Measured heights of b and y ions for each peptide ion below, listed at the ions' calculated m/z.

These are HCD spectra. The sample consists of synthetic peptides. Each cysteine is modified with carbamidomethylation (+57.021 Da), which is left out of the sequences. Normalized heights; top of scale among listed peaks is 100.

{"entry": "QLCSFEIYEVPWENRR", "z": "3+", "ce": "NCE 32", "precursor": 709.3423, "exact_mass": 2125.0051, "ms2": [[175.119,58,"y1"],[242.150,58,"b2"],[429.222,25,"y6^2+"],[478.757,36,"y7^2+"],[543.278,13,"y8^2+"],[624.810,46,"y9^2+"],[681.352,50,"y10^2+"],[745.873,64,"y11^2+"],[819.407,50,"y12^2+"],[857.438,17,"y6"],[862.923,82,"y13^2+"],[942.939,100,"y14^2+"]]}

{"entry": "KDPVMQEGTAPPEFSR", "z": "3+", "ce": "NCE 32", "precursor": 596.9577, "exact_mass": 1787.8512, "ms2": [[175.119,6,"y1"],[244.129,8,"b2"],[262.151,2,"y2"],[318.161,12,"y5^2+"],[366.687,71,"y6^2+"],[409.219,8,"y3"],[414.700,2,"b7^2+"],[440.250,10,"b4"],[443.210,2,"b8^2+"],[493.734,2,"b9^2+"],[538.262,7,"y4"],[571.291,12,"b5"],[635.315,67,"y5"],[699.349,10,"b6"],[732.367,100,"y6"],[803.405,15,"y7"],[828.392,6,"b7"],[885.413,5,"b8"],[904.452,3,"y8"],[961.474,8,"y9"],[986.461,9,"b9"],[1057.498,7,"b10"],[1090.516,4,"y10"]]}

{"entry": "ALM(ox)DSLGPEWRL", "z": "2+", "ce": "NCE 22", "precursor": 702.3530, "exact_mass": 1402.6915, "ms2": [[185.128,6,"b2"],[288.203,13,"y2"],[332.164,9,"b3"],[447.191,10,"b4"],[474.282,11,"y3"],[534.223,16,"b5"],[603.325,2,"y4"],[610.292,44,"y10^2+"],[636.806,16,"b11^2+"],[647.307,25,"b6"],[666.834,7,"y11^2+"],[700.378,43,"y5"],[704.328,21,"b7"],[757.399,100,"y6"],[870.483,22,"y7"],[930.424,5,"b9"],[957.515,14,"y8"],[1072.542,25,"y9"],[1116.503,6,"b10"],[1219.578,10,"y10"]]}

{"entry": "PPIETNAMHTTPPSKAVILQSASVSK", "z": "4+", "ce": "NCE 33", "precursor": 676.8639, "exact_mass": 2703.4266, "ms2": [[147.113,45,"y1"],[195.113,11,"b2"],[234.145,44,"y2"],[308.197,7,"b3"],[333.213,16,"y3"],[410.232,32,"y8^2+"],[420.245,27,"y4"],[437.239,16,"b4"],[472.280,7,"y14^3+"],[491.282,16,"y5"],[496.237,33,"b9^2+"],[546.761,30,"b10^2+"],[558.615,19,"b16^3+"],[578.314,66,"y6"],[597.285,37,"b11^2+"],[645.811,9,"b12^2+"],[652.330,21,"b6"],[706.373,59,"y7"],[723.367,42,"b7"],[737.853,14,"b14^2+"],[756.443,47,"y15^2+"],[801.901,9,"b15^2+"],[819.457,100,"y8"],[837.419,25,"b16^2+"],[854.408,43,"b8"],[886.954,9,"b17^2+"],[932.541,48,"y9"],[943.496,10,"b18^2+"],[991.467,8,"b9"],[1092.514,7,"b10"],[1102.647,15,"y11"],[1107.583,14,"b21^2+"],[1193.562,32,"b11"]]}